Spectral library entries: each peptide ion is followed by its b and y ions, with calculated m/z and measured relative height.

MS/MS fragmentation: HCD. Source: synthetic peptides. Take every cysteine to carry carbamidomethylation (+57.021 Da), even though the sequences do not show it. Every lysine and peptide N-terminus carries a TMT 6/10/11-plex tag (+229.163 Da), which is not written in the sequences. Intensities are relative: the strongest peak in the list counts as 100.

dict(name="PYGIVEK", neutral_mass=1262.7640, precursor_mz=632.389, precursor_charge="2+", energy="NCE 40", mz_array=np.array([327.223, 376.276, 490.286, 505.318, 547.308, 604.387, 660.392, 717.471, 759.460, 774.492, 888.503, 937.556]), intensity_array=np.array([4.0, 73.0, 40.0, 59.0, 100.0, 68.0, 71.0, 13.0, 34.0, 39.0, 23.0, 18.0]), ann=["b1", "y1", "b2", "y2", "b3", "y3", "b4", "y4", "b5", "y5", "b6", "y6"])

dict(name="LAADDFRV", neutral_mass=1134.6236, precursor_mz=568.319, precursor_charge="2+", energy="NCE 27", mz_array=np.array([343.254, 414.291, 421.256, 485.328, 509.780, 536.283, 600.355, 715.382, 793.384, 862.451]), intensity_array=np.array([6.0, 2.0, 100.0, 2.0, 10.0, 11.0, 15.0, 83.0, 3.0, 2.0]), ann=["b1", "b2", "y3", "b3", "b7++", "y4", "b4", "b5", "y7", "b6"])

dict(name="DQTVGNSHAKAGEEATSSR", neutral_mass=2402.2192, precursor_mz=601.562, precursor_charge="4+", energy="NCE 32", mz_array=np.array([491.593, 499.612, 520.604, 521.268, 523.291, 534.767, 570.286, 574.303, 577.625, 585.313, 628.327, 632.838, 668.357, 673.372, 730.393, 736.886, 780.402, 836.374, 837.424, 865.935, 931.468]), intensity_array=np.array([25.0, 25.0, 12.5, 25.0, 25.0, 25.0, 12.5, 25.0, 12.5, 12.5, 12.5, 37.5, 100.0, 12.5, 12.5, 37.5, 12.5, 12.5, 12.5, 25.0, 12.5]), ann=["y12+++", "b10+++", "y13+++", "y5", "b11+++", "b8++", "b9++", "b3", "y15+++", "b13+++", "b14+++", "y10++", "y11++", "b4", "b5", "y12++", "y13++", "y8", "y14++", "y15++", "b7"])

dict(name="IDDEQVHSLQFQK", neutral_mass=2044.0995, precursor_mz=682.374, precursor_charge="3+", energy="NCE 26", mz_array=np.array([343.254, 376.276, 390.234, 458.281, 490.292, 504.334, 533.772, 558.822, 573.308, 577.288, 608.356, 633.830, 651.403, 672.385, 697.859, 702.351, 736.907, 771.393, 779.461, 794.420, 830.409, 835.423, 851.934, 892.545, 929.478, 979.577, 1066.537, 1116.636, 1153.569, 1266.653]), intensity_array=np.array([4.0, 29.0, 2.0, 8.0, 3.0, 43.0, 82.0, 51.0, 22.0, 100.0, 7.0, 38.0, 82.0, 5.0, 96.0, 11.0, 17.0, 32.0, 64.0, 6.0, 31.0, 17.0, 4.0, 37.0, 61.0, 53.0, 6.0, 10.0, 2.0, 1.0]), ann=["b1", "y1", "y4++", "b2", "y6++", "y2", "b7++", "y7++", "b3", "b8++", "y8++", "b9++", "y3", "y9++", "b10++", "b4", "y10++", "b11++", "y4", "y11++", "b5", "b12++", "y12++", "y5", "b6", "y6", "b7", "y7", "b8", "b9"])

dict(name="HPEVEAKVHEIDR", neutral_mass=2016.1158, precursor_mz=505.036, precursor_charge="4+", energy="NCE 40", mz_array=np.array([175.119, 184.118, 232.645, 290.146, 297.166, 335.169, 346.700, 367.229, 384.704, 399.570, 403.230, 411.221, 417.248, 446.740, 464.282, 532.273, 538.972, 550.972, 563.333, 593.324, 598.851, 625.369, 663.372, 669.331, 674.903, 692.393, 712.907, 768.400, 777.428, 821.435, 825.954, 892.473]), intensity_array=np.array([65.0, 7.0, 3.0, 3.0, 31.0, 9.0, 7.0, 100.0, 1.0, 2.0, 16.0, 6.0, 6.0, 2.0, 2.0, 24.0, 2.0, 1.0, 7.0, 20.0, 15.0, 12.0, 21.0, 21.0, 6.0, 4.0, 17.0, 13.0, 10.0, 4.0, 5.0, 2.0]), ann=["y1", "b1++", "b2++", "y2", "b3++", "y5++", "b4++", "b1", "y6++", "y8+++", "y3", "b5++", "b7+++", "b6++", "b2", "y4", "b10+++", "y12+++", "y7++", "b3", "y8++", "b7++", "y9++", "y5", "b8++", "b4", "y10++", "y6", "y11++", "b5", "y12++", "b6"])